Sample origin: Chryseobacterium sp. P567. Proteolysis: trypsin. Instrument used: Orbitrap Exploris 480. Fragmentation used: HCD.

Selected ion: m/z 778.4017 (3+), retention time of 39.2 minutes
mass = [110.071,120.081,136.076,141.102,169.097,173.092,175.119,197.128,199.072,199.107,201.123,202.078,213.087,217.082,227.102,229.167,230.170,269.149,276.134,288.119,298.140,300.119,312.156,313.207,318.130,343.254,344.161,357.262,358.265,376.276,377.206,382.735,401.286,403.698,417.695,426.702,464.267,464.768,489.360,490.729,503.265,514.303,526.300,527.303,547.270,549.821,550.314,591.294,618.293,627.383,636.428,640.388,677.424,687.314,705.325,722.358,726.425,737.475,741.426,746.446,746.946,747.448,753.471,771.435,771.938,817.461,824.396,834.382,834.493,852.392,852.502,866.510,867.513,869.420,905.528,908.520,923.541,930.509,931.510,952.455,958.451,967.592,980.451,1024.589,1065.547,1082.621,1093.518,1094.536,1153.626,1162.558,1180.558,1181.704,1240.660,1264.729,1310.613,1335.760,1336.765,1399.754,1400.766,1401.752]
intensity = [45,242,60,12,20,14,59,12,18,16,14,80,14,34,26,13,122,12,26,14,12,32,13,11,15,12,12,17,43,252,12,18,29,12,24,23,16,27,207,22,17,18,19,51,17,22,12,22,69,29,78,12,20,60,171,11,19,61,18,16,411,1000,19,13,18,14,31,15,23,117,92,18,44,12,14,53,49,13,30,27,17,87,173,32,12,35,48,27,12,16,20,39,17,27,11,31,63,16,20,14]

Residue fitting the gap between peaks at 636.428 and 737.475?
Here the gap is 101.047, a match for threonine (T) with its residue mass of 101.048.

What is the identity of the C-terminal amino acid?
Lysine [K].

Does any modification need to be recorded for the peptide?
Yes. Modification(s): a TMT 6/10/11-plex tag on the N-terminus and a TMT 6/10/11-plex tag on K17.

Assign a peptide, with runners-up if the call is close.
(tmt)-SGEDSFQLSETADTFLK(tmt) (confidence 99%)

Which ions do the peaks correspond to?
F immonium at 120.08; cleaved tag at 230.17; internal-TAD at 288.12; internal-SET-H2O at 300.12; internal-SET at 318.13; y1-H2O at 358.27; y1 at 376.28; y2 at 489.36; b3 at 503.27; b4 at 618.29; y3 at 636.43; b5-H2O at 687.31; b5 at 705.33; y4 at 737.48; a6 at 824.40; b6-H2O at 834.38; y5-H2O at 834.49; b6 at 852.39; y5 at 852.50; y6-H2O at 905.53; y6 at 923.54; a7 at 952.46; b7 at 980.45; y7 at 1024.59; y8 at 1153.63; b9-H2O at 1162.56; b9 at 1180.56; y9 at 1240.66

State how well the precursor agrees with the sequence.
Expected m/z 778.4019; deviation -0.3 ppm.

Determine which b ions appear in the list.
b3, b4, b5, b6, b7 and b9.

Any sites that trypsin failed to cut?
None present.

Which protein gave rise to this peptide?
Glycerol acyltransferase (EU348_12800, A0A411DNV2, Chryseobacterium indologenes), residues 77 to 93.